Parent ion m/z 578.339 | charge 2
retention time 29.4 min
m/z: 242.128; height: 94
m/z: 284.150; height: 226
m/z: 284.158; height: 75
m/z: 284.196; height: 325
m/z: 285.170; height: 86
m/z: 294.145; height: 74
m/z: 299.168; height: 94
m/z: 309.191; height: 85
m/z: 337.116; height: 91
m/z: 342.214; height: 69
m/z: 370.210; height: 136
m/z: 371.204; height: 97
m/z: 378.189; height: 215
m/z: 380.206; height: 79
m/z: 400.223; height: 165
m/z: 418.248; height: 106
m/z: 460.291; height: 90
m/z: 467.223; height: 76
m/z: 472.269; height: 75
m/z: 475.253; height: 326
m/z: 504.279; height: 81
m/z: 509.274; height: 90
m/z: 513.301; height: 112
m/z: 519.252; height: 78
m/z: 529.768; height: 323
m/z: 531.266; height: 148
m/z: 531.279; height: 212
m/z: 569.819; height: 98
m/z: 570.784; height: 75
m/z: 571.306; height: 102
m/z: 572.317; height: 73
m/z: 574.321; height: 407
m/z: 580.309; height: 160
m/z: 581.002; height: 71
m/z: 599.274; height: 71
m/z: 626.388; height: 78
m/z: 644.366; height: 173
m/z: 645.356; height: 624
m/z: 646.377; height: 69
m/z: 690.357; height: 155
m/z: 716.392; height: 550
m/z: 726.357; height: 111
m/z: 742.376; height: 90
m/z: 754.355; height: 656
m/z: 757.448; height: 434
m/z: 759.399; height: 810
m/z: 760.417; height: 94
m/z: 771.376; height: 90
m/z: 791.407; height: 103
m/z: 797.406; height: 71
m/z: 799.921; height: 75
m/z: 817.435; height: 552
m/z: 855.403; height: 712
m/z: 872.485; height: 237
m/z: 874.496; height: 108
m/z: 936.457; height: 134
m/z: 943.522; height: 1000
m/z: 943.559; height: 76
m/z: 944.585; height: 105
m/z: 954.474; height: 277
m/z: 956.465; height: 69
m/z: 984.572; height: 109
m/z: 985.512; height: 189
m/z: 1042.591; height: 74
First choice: LVALNAVGAAEK
Probability correct: 0.99
Mods: none
Chemical formula: C51H90N14O16
Calculated mass: 1154.6659 Da
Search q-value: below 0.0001
Protein match: D-erythritol 1-phosphate dehydrogenase (eryB, Q2YIQ2)
Neutral mass: 1154.663 Da
Order not fixed by the main ion series: G8-K12
Fragment matches: y5 (475.253), y6 (574.321), y7 (645.356), y8 (759.399), y8++ (380.206), y9 (872.485), y10 (943.522), y10++ (472.269), y11 (1042.591), b3 (284.196), y4-H2O (400.223), y8-NH3 (742.376), y8-H2O++ (371.204), int ALNA (370.210)

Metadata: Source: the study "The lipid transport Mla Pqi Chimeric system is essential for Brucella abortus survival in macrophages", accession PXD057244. This sample is of Brucella abortus origin. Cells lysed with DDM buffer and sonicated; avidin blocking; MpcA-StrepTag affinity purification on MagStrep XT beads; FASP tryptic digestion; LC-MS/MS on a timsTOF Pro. The sample was digested using trypsin. Which instrument? timsTOF Pro.